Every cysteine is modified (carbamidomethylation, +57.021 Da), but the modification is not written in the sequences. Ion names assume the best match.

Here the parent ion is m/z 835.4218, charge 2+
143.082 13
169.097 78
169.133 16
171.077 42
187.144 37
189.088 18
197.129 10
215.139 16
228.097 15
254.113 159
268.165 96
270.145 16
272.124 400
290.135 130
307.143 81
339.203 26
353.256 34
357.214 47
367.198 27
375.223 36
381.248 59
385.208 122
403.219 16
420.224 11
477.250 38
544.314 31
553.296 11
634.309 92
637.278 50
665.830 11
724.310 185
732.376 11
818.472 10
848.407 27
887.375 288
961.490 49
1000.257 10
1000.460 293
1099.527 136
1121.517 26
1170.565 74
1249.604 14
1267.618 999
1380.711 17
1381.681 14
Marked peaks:
y2	307.143
y3	420.224
y4	477.250
y5	637.278
y6	724.310
y7	887.375
y8	1000.460
y9	1099.527
y10	1170.565
y11	1267.618
y11++	634.309
y12	1380.711
b2	189.088
b3	290.135
b4	403.219
y11-H2O	1249.604
y13-H2O++	732.376
b2-H2O	171.077
b3-H2O	272.124
b4-H2O	385.208
b6-H2O	553.296
a4	375.223
PA internal	169.097
TL-CO internal	187.144
TL-H2O internal	197.129
TL internal	215.139
PAV internal	268.165
LPAV internal	381.248
PAVLY internal	544.314
Sequences that fit:
- TSTLPAVLYSCGICK: near certain, 99%
Precursor mass error: +4.5 ppm
Matched intensity: 87%
Bonds covered: 12 of 14
Neutral mass: 1668.829 Da

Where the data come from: Biological source: Homo sapiens. The sample: strain: U2OS; treatment: hydroxyurea; time: 2 h; extract: His10-SUMO-2 conjugate purification (denaturing). The protease here was trypsin. Ion dissociation was performed by HCD.